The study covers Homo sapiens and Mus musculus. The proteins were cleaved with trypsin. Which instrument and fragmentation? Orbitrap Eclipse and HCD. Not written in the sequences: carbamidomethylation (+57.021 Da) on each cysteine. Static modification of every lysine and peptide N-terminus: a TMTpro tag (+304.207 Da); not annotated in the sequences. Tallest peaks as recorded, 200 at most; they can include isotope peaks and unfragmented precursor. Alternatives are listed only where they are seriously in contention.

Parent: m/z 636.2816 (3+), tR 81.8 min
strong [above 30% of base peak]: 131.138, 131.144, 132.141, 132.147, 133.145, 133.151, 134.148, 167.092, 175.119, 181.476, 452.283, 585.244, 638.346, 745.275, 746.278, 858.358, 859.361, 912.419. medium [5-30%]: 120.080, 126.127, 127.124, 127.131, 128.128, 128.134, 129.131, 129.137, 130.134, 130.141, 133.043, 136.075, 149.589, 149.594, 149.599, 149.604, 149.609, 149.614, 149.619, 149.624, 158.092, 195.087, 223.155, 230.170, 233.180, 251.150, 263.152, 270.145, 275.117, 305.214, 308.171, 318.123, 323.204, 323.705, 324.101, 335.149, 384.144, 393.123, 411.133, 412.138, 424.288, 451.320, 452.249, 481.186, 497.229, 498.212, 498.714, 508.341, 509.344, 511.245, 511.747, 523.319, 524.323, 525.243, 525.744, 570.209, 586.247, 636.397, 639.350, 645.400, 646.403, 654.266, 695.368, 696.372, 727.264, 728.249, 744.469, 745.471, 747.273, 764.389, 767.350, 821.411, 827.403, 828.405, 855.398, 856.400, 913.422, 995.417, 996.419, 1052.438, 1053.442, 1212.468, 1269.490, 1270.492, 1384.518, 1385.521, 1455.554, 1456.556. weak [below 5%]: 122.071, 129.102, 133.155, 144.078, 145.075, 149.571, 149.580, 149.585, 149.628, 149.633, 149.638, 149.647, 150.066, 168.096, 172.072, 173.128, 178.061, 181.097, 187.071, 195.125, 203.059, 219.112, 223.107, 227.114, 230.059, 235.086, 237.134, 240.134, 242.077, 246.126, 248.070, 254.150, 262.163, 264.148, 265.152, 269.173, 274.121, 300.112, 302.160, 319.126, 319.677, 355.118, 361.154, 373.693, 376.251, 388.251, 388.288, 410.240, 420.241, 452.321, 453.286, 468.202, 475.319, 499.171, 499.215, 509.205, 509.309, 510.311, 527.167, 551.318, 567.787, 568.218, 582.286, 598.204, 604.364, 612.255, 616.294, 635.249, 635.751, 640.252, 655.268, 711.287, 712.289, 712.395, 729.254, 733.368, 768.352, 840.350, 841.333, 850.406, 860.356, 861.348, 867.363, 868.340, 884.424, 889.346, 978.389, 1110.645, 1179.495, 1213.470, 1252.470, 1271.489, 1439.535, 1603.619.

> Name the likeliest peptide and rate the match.
1) FADGCGHLCSYCR - secure, 99%

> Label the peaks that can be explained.
745.275 -> y5+, 133.145 -> reporter, 858.358 -> y6+, 912.419 -> b6+, 134.148 -> reporter, 131.144 -> reporter, 638.346 -> b3+, 132.147 -> reporter, 452.283 -> b1+, 859.361 -> y6+ M+1, 133.151 -> reporter, 175.119 -> y1+, 746.278 -> y5+ M+1, 131.138 -> reporter, 132.141 -> reporter, 585.244 -> y4+, 167.092 -> internal-GH-CO, 128.128 -> reporter, 523.319 -> b2+, 130.134 -> reporter, 129.137 -> reporter, 318.123 -> y2-NH3+, 130.141 -> reporter, 855.398 -> b5+, 913.422 -> b6+ M+1, 126.127 -> reporter, 1052.438 -> y8+, 120.080 -> immonium F, 128.134 -> reporter, 695.368 -> b4+, 129.131 -> reporter, 127.131 -> reporter, 1269.490 -> y10+, 133.043 -> immonium C(cam), 1270.492 -> y10+ M+1, 827.403 -> a5+, 1456.556 -> y12+ M+1, 498.212 -> y3+, 995.417 -> y7+, 127.124 -> reporter, 195.087 -> internal-GH, 1053.442 -> y8+ M+1, 525.243 -> b7++, 305.214 -> whole tag, 223.155 -> internal-HL-CO, 424.288 -> a1+, 1455.554 -> y12+, 136.075 -> immonium Y, 639.350 -> b3+ M+1, 1384.518 -> y11+, 158.092 -> y1-NH3+, 856.400 -> b5+ M+1, 1385.521 -> y11+ M+1, 728.249 -> y5-NH3+, 335.149 -> y2+, 996.419 -> y7+ M+1, 586.247 -> y4+ M+1, 251.150 -> internal-HL, 481.186 -> y3-NH3+, 411.133 -> internal-CSY, 393.123 -> internal-CSY-H2O, 524.323 -> b2+ M+1, 525.744 -> b7++ M+1, 412.138 -> internal-GCGH, 324.101 -> internal-YC, 1212.468 -> y9+, 727.264 -> y5-H2O+, 308.171 -> internal-GHL, 828.405 -> a5+ M+1, 696.372 -> b4+ M+1, 453.286 -> b1+ M+1, 361.154 -> internal-LCS, 568.218 -> y4-NH3+, 248.070 -> internal-CS, 1252.470 -> y10-NH3+, 187.071 -> internal-AD, 230.059 -> internal-CS-H2O, 274.121 -> internal-LC, 884.424 -> a6+, 355.118 -> internal-CGH, 841.333 -> y6-NH3+, 246.126 -> internal-LC-CO, 729.254 -> y5-NH3+ M+1, 1213.470 -> y9+ M+1, 499.215 -> y3+ M+1, 1271.489 -> y10+ M+2, 319.126 -> y2-NH3+ M+1, 168.096 -> internal-GH-CO M+1, 840.350 -> y6-H2O+, 133.155 -> reporter, 978.389 -> y7-NH3+, 468.202 -> internal-CGHL